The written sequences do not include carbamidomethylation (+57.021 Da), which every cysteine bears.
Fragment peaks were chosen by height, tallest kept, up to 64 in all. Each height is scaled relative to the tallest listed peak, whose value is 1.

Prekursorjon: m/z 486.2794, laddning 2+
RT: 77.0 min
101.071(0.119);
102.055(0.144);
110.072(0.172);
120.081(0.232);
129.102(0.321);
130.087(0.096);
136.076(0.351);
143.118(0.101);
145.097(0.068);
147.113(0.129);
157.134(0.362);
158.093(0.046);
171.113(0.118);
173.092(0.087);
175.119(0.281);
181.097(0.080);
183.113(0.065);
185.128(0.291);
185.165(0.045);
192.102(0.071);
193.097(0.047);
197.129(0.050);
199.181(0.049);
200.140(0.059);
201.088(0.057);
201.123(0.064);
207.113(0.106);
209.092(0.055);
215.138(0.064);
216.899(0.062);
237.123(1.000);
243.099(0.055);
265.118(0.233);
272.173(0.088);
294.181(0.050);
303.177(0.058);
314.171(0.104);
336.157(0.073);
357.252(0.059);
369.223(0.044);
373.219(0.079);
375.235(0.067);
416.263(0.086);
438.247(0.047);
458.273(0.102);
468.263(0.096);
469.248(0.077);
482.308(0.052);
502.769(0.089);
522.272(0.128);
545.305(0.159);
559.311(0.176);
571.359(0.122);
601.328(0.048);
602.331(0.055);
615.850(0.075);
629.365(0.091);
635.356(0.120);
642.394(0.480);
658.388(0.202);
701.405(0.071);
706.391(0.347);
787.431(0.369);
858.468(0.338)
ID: IAELEIQR
Est. probability: 70%
Competing matches: IAELELQR - 25%
Precursor neutral mass: 970.544 Da
Assignments for the leading candidate: y1 = 175.119, y2 = 303.177, y3 = 416.263, y4 = 545.305, y5 = 658.388, y6 = 787.431, y7 = 858.468, b2 = 185.128, b3 = 314.171, y1-NH3 = 158.093, a2 = 157.134, imm(Q) = 101.071, imm(E) = 102.055

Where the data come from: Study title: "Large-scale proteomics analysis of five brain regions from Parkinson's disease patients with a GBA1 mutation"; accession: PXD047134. Organism: Homo sapiens. Conditions of this sample: material: brain tissue; clinical group: idiopathic Parkinson's disease. Peptides were generated by digestion with trypsin. Fragmentation: HCD; instrument: Q Exactive HF.